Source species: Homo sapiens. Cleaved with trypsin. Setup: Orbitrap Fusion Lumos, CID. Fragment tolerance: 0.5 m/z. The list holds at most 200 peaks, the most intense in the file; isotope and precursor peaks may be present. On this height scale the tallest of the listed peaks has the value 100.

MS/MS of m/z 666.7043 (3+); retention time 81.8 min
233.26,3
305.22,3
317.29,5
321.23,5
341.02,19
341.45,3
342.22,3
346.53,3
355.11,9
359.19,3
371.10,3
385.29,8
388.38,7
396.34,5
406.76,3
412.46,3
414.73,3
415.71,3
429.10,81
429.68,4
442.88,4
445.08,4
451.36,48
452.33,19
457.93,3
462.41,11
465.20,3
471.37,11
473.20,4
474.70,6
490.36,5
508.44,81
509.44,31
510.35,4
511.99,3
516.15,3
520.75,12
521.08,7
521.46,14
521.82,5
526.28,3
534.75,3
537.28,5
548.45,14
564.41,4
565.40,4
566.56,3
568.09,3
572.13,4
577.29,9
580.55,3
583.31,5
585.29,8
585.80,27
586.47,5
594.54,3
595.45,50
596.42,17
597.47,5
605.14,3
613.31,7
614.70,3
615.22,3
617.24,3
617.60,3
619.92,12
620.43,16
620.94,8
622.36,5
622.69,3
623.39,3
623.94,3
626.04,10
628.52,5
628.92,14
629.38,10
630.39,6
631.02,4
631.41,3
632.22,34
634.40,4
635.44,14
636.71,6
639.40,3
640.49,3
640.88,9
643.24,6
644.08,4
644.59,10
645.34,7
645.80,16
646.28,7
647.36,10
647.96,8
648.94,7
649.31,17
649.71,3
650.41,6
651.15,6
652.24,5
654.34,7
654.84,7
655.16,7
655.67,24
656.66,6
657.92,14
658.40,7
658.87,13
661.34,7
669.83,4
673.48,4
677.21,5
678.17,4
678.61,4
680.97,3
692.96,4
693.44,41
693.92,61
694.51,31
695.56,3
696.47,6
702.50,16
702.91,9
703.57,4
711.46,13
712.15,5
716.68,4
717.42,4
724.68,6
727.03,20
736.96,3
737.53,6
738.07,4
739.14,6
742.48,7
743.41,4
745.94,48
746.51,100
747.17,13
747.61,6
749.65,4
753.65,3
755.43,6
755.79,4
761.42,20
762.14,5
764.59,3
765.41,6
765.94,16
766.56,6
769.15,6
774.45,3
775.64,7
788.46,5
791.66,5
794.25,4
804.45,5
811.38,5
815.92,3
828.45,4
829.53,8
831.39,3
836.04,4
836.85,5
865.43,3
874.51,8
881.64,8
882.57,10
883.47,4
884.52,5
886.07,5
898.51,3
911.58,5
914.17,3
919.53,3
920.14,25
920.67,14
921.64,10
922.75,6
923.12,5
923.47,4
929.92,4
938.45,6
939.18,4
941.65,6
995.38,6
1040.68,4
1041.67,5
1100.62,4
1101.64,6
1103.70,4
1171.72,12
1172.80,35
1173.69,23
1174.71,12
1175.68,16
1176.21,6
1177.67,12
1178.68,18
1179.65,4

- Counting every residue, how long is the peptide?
  Residue count: 13.

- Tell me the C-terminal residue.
  K, that is, lysine.

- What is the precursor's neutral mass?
  1997.091 Da, which is the difference m/z − 1.00728 multiplied by 3.

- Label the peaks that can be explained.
  - 451.36: y1
- 508.44: y2
- 595.45: y3
- 742.48: y4
- 829.53: y5
- 761.42: y11²⁺
- 564.41: b3
- 828.45: b5
- 585.29: b8²⁺
- 628.92: b9²⁺
- 702.50: b10²⁺
- 745.94: b11²⁺
- 462.41: b6-H2O²⁺
- 619.92: b9-H2O²⁺
- 693.44: b10-H2O²⁺
- 452.33: y1 M+1
- 509.44: y2 M+1
- 596.42: y3 M+1
- 743.41: y4 M+1

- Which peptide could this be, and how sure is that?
  1. [TMTpro]-ATSYTLVESFSGK[TMTpro]: very strong, 99%

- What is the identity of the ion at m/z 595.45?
  At m/z 595.45: y3, corresponding to the last 3 residues (SGK), charge 1+.

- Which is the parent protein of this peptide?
  Leukemia inhibitory factor receptor (LIFR, P42702), residues 366 to 378.

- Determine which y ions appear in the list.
  y1, y2, y3, y4, y5 and y11.

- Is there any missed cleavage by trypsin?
  It has none.